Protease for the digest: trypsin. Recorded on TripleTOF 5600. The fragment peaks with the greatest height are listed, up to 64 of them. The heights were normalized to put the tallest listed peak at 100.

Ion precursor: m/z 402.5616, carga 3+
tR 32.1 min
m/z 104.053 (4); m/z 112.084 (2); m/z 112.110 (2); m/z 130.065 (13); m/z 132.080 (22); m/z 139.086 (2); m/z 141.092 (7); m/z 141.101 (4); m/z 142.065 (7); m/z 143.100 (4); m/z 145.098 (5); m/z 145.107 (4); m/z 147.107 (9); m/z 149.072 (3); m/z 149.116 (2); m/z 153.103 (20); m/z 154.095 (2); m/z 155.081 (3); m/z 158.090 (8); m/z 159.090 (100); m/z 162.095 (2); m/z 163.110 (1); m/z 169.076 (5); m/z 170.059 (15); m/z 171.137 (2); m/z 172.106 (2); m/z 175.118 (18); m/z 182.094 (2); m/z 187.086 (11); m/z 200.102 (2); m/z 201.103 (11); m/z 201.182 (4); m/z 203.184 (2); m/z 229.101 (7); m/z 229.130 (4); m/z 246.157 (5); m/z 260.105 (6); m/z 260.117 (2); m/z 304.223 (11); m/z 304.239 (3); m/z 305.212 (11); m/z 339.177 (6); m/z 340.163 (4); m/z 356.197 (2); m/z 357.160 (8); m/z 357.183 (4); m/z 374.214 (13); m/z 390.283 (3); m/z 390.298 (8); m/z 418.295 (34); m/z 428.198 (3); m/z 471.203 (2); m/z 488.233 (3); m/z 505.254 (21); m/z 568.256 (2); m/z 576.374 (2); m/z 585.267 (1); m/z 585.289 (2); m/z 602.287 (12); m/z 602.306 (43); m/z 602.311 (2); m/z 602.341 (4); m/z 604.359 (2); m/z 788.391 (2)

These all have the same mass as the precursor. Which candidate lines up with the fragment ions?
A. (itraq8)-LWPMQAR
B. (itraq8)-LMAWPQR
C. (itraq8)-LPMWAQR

Choose A, (itraq8)-LWPMQAR.

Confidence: 0.99
Peak annotations: {"104.053": "imm M", "158.090": "y1-NH3", "159.090": "imm W", "172.106": "int QA-CO", "175.118": "y1", "200.102": "int QA", "201.103": "int PM-CO", "229.101": "int PM", "229.130": "y2-NH3", "246.157": "y2", "260.105": "int MQ", "305.212": "whole tag", "357.160": "int PMQ", "357.183": "y3-NH3", "374.214": "y3", "390.298": "a1", "418.295": "b1", "428.198": "int PMQA", "505.254": "y4", "576.374": "a2", "602.306": "y5", "788.391": "y6"}